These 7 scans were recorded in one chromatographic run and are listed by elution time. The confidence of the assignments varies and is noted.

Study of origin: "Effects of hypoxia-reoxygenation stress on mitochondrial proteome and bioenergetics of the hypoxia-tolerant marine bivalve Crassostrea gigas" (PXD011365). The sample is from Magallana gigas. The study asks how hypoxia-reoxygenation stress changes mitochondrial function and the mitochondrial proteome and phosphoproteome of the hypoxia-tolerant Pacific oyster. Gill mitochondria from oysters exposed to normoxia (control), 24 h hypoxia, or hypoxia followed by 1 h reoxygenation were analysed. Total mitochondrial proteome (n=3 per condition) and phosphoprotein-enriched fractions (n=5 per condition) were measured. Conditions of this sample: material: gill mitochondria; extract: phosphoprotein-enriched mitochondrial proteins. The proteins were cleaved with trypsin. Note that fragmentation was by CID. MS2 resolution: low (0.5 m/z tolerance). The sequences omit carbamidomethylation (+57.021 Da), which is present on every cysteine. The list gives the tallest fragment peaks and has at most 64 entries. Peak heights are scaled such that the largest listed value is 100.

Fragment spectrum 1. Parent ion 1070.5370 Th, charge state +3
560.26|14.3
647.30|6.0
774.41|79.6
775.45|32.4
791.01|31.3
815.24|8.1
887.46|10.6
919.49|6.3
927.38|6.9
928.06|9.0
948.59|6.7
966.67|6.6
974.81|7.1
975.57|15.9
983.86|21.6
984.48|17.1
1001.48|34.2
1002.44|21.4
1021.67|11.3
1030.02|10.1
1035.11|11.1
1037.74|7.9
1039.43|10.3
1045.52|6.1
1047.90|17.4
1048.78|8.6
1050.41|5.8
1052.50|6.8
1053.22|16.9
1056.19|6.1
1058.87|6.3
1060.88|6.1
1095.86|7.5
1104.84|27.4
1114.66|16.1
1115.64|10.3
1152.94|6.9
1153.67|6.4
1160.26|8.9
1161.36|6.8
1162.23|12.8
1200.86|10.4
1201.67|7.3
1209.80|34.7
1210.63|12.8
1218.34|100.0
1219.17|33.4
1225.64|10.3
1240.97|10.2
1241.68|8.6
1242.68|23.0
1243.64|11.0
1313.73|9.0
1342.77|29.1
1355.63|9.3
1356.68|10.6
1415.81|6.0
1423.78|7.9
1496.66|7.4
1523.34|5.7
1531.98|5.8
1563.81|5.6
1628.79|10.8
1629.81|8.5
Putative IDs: {"AVSNAGGQVSHGTFSNNPQIQINIPSEQSVK as its M+1 isotope": "probable, 85%"}
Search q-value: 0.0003
Peak labels:
774.41  y7
887.46  y8 +I
1001.48  y9 +N
1114.66  y10 +I
1242.68  y11 +Q
791.01  y14^2 +PQI
948.59  y17^2 +SNN
1313.73  b14
1628.79  b17 +SNN
815.24  b17^2
927.38  b19^2 +PQ
983.86  b20^2 +I
1047.90  b21^2 +Q
1104.84  b22^2 +I
1218.34  b24^2 +NI
1531.98  b30^2
1225.64  y11-NH3
1563.81  y14-NH3
1496.66  b16-H2O
1355.63  y12 or y25^2
775.45  y7 isotope
1002.44  y9 isotope
1115.64  y10 isotope
1243.64  y11 isotope
1629.81  b17 isotope

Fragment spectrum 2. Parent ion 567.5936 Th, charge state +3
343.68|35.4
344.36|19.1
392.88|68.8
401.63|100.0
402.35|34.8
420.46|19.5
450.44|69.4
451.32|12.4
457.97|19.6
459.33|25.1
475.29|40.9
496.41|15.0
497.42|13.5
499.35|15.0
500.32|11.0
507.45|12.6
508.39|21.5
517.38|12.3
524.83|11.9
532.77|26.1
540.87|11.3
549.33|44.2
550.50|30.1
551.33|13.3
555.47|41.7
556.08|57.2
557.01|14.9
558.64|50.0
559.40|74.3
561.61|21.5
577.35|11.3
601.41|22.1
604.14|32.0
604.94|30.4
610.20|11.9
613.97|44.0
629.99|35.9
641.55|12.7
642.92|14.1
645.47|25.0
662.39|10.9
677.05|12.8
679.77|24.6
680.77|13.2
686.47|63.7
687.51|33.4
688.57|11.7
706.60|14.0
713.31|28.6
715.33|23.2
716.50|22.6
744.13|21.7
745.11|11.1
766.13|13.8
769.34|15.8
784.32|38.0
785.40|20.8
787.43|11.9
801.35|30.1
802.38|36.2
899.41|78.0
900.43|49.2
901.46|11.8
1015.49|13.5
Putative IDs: {"FRDFFADPTENAN[Deamidated]R": "favoured, 70%", "FRDFFADPTEN[Deamidated]ANR": "outside chance, 25%"}
Too few site-determining ions to place the modification firmly.
Peak labels (top candidate):
475.29  y4
604.14  y5 +E
802.38  y7 +PT
401.63  y7^2
459.33  y8^2 +D
713.31  b5
784.32  b6 +A
392.88  b6^2
899.41  b7 +D
450.44  b7^2
549.33  b9^2 +PT
613.97  b10^2 +E
706.60  b12^2 +NA
561.61  p-H2O^3
785.40  b6 isotope
900.43  b7 isotope

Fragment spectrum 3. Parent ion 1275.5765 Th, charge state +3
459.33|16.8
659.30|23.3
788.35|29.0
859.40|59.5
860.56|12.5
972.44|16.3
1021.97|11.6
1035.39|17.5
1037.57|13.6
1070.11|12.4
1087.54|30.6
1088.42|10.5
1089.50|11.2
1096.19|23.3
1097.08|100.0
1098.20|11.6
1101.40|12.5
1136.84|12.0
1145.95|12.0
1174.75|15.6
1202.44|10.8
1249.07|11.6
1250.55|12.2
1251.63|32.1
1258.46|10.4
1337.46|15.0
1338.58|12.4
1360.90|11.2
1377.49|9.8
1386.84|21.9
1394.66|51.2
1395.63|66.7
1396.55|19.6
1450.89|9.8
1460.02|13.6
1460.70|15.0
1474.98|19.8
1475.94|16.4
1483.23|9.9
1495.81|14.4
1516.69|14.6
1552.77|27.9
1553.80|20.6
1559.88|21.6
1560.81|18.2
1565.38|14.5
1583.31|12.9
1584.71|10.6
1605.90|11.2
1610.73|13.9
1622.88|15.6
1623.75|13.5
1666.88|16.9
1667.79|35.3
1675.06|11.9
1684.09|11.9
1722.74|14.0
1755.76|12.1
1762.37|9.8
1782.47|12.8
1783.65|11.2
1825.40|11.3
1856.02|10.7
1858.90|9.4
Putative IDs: {"VEVYSQSNKPGSQAFCWTSDGTGSYDIAEAEGVQR as its M+1 isotope": "probable, 90%"}
Peak labels:
459.33  y4
659.30  y6 +AE
788.35  y7 +E
859.40  y8 +A
972.44  y9 +I
1087.54  y10 +D
1250.55  y11 +Y
1394.66  y13 +GS
1495.81  y14 +T
1552.77  y15 +G
1667.79  y16 +D
1101.40  y20^2
1559.88  y29^2
1622.88  b15
1136.84  b20^2
1483.23  b27^2
1583.31  b29^2 +AE
1825.40  b34^2
1070.11  b19-H2O^2
1035.39  b18^2 or b9
860.56  y8 isotope
1088.42  y10 isotope
1553.80  y15 isotope

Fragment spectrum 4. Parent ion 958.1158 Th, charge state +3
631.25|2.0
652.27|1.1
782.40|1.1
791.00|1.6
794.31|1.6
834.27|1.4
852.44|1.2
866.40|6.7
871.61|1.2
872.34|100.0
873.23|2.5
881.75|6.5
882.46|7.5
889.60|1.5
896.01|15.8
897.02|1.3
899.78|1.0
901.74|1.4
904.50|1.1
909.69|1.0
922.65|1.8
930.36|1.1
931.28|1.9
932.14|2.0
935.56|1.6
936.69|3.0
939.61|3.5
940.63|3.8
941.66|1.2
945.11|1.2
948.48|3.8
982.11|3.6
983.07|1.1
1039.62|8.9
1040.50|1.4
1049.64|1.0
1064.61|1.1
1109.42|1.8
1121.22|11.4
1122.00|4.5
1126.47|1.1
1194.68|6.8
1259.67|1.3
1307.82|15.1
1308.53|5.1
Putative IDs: {"DAAPEFYDTVPTTGYFYSGANTEVKK as its M+1 isotope": "probable, 85%"}
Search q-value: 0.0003
Peak labels:
881.75  y16^2
982.11  y18^2 +TV
1039.62  y19^2 +D
1121.22  y20^2 +Y
1194.68  y21^2 +F
1307.82  y23^2 +PE
872.34  y23^3
896.01  y24^3 +A

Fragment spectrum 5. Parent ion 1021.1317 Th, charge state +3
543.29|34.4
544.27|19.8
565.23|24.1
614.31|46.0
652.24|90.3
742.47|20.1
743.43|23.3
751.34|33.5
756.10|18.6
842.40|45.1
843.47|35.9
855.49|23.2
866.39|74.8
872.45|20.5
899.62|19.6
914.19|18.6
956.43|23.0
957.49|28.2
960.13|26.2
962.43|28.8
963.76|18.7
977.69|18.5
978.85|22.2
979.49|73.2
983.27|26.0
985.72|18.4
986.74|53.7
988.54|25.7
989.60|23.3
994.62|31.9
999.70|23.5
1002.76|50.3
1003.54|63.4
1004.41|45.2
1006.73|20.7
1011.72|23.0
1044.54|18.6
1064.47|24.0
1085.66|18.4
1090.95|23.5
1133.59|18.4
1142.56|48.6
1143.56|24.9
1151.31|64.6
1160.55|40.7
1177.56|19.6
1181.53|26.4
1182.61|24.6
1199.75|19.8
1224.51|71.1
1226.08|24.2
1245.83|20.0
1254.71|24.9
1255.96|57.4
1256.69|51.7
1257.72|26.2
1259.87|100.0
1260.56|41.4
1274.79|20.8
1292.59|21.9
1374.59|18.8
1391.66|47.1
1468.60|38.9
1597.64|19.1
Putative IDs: {"GTPGSITM[Oxidation]TSFDNN[Deamidated]AFCTWTIQAPVGDR": "uncertain, 40%", "GTPGSITM[Oxidation]TSFDN[Deamidated]NAFCTWTIQAPVGDR": "uncertain, 40%", "GTPGSITM[Oxidation]TSFDNNAFCTWTIQAPVGDR as its M+1 isotope": "outside chance, 10%"}
A deamidated peptide is hard to tell from a heavier isotope of the unmodified one.
Peak labels (top candidate):
543.29  y5
742.47  y7 +QA
855.49  y8 +I
956.43  y9 +T
1142.56  y10 +W
983.27  y17^2
1151.31  y20^2 +TSF
1160.55  b21^2
1259.87  b23^2 +QA
743.43  b8-H2O
1044.54  b19-H2O^2
614.31  y6 or b7
1224.51  y21^2 or b22^2
1143.56  y10 isotope

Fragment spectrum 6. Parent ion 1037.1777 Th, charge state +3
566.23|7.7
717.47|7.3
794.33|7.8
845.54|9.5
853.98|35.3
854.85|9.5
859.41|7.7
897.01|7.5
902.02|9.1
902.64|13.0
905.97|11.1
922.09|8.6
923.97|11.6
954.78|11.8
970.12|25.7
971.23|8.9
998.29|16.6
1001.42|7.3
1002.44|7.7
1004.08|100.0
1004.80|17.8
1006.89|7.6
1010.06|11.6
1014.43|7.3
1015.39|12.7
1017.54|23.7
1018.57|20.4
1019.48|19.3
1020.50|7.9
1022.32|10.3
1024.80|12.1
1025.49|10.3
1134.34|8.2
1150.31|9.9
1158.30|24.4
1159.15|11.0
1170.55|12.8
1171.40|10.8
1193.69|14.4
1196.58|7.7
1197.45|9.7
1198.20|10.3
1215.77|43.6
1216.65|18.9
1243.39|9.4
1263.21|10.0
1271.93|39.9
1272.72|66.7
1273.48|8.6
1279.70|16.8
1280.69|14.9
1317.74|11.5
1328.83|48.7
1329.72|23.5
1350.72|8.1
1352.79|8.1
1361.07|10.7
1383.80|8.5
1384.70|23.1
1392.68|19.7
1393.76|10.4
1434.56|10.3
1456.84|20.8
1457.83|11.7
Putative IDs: {"VPGAQIIDCTDFTSLECQDKIIELSAGK as its M+1 isotope": "probable, 90%"}
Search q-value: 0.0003
Peak labels:
717.47  y7
970.12  y17^2
1158.30  y20^2 +CTD
1215.77  y21^2 +D
1271.93  y22^2 +I
1328.83  y23^2 +I
1392.68  y24^2 +Q
1456.84  y26^2 +GA
1004.08  y27^3 +P
566.23  b6
794.33  b8 +ID
1170.55  b11 +CTD
1196.58  b21^2
1317.74  b23^2 or b12
1171.40  b11 isotope

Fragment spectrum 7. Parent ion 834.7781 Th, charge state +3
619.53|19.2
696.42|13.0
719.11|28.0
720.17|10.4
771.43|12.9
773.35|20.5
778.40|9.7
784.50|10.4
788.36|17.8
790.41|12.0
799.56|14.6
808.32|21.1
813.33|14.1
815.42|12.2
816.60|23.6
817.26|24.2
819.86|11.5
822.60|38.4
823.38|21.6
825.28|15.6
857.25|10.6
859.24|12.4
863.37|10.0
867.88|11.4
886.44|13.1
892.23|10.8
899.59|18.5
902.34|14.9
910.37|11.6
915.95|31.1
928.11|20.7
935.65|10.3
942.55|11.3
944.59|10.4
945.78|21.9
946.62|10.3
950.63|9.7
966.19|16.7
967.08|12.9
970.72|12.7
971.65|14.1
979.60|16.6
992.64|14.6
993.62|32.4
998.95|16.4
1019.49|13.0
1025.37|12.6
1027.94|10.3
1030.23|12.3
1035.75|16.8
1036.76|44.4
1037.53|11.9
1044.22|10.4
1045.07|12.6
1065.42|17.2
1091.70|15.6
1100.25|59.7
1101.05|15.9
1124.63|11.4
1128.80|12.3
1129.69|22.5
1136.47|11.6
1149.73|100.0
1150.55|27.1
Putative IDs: {"VPLSTVLATEILQAYNNEGNAVGK as its M+1 isotope": "uncertain, 60%"}
Peak labels:
788.36  y8
902.34  y9 +N
1065.42  y10 +Y
1136.47  y11 +A
1124.63  b11
619.53  b12^2 +L
719.11  b14^2 +QA
1100.25  b21^2
1149.73  b22^2 +V
993.62  b10-H2O or y19-H2O^2